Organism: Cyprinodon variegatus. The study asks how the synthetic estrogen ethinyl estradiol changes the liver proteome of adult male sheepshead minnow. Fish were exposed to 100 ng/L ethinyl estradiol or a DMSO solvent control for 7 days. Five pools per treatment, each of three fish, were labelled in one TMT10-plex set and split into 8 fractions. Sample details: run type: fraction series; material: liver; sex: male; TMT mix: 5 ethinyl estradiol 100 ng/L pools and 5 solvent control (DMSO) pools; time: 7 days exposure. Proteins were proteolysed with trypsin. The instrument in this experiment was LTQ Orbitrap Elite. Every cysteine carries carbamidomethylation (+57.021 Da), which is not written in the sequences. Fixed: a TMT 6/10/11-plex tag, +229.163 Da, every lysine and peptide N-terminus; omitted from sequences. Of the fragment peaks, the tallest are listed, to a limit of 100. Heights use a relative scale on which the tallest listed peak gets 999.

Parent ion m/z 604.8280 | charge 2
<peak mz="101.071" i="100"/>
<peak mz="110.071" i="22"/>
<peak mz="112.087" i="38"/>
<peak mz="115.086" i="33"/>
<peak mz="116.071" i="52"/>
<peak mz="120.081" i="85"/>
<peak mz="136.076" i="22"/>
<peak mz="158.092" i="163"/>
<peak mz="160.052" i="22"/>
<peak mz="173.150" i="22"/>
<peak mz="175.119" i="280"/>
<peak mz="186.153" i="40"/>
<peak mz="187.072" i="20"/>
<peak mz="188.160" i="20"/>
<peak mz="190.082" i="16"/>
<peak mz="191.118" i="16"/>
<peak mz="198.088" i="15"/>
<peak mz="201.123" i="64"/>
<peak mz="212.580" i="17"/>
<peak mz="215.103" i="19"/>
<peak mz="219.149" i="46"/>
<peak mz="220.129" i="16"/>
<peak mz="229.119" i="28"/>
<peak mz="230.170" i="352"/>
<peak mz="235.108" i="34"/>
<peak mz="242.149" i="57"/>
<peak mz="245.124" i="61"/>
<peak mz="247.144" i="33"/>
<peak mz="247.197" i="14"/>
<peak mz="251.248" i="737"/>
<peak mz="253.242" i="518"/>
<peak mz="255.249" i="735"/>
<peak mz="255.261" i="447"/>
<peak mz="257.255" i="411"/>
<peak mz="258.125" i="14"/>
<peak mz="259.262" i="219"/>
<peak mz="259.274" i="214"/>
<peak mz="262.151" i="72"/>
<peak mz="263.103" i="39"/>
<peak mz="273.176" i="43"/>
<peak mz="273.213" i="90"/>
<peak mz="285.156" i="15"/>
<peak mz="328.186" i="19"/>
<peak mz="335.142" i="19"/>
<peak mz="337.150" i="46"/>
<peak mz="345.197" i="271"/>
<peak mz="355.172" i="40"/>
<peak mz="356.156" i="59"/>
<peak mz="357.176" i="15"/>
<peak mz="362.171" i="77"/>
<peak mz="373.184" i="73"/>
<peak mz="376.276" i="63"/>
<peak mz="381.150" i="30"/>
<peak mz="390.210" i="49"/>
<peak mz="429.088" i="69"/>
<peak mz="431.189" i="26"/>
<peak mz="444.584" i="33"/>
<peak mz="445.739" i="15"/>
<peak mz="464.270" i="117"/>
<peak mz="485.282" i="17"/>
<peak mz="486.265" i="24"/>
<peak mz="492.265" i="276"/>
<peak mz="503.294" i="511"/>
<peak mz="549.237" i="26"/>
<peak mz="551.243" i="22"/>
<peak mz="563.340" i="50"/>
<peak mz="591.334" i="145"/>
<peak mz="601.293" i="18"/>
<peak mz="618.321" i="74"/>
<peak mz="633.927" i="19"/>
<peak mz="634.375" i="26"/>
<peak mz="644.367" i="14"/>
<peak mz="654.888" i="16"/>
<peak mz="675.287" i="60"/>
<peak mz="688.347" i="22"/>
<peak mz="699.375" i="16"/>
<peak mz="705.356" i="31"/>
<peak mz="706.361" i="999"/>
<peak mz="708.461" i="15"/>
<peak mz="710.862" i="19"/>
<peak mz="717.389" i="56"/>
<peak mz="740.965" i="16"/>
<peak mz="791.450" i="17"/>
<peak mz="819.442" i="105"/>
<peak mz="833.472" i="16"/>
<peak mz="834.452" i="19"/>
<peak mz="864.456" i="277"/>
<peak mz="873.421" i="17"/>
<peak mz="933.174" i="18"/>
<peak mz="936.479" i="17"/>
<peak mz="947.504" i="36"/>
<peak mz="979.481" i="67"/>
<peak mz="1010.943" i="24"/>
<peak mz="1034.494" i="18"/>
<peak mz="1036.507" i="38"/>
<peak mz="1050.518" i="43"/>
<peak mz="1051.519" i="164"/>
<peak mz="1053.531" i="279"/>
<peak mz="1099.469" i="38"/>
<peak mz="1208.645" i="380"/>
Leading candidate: DFVDIQSR
Reliability: almost certain, 99%
Elemental formula: C50[13C]4H86N13[15N]O17
Error: +1.2 ppm
Explained intensity: 46%
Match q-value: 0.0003
Source protein: Metalloendopeptidase (A0A3Q2D018)
Residues: 131-138
Interpreted peaks:
101.071 → imm(Q)
112.087 → imm(R-17)
120.081 → imm(F)
158.092 → y1-17
175.119 → y1
230.170 → cleaved tag
245.124 → y2-17
262.151 → y2
328.186 → internal VDI
345.197 → b1
357.176 → internal DIQ
362.171 → internal FVD
373.184 → y3-17
390.210 → y3
464.270 → a2
485.282 → y4-18
486.265 → y4-17
492.265 → b2
503.294 → y4
563.340 → a3
591.334 → b3
601.293 → y5-17
618.321 → y5
688.347 → b4-18
699.375 → y6-18
706.361 → b4
717.389 → y6
791.450 → a5
819.442 → b5
864.456 → y7
947.504 → b6
1208.645 → p